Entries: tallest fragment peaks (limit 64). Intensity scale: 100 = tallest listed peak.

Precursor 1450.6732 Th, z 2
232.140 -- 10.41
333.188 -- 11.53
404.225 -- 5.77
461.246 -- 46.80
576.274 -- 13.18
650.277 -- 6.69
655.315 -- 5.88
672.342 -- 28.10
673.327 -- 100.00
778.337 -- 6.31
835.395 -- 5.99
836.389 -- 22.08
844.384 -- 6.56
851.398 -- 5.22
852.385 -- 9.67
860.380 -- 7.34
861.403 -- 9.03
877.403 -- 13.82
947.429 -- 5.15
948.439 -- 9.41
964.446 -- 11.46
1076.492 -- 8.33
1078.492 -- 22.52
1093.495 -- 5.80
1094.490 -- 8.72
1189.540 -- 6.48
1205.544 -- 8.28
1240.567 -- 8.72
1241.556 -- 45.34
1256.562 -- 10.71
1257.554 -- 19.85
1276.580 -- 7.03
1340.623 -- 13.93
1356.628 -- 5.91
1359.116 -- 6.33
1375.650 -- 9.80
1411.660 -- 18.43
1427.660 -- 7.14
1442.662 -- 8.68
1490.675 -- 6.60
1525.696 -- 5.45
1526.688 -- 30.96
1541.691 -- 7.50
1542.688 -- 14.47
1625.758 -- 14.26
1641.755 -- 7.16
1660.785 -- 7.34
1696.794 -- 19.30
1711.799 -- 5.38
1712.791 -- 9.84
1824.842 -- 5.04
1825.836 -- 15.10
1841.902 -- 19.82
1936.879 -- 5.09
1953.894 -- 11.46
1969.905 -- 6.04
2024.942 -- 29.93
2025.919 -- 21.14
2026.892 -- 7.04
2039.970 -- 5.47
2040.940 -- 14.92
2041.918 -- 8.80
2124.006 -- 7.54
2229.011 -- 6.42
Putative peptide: not identified
Precursor neutral mass: 2899.332 Da

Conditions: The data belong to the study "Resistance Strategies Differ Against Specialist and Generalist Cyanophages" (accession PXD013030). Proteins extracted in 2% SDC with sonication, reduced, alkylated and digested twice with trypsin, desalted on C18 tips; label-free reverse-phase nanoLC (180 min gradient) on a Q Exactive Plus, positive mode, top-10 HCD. The sample: organism: Synechococcus; treatment: cyanophage infection. Protein cleavage by trypsin. Fragmentation | HCD.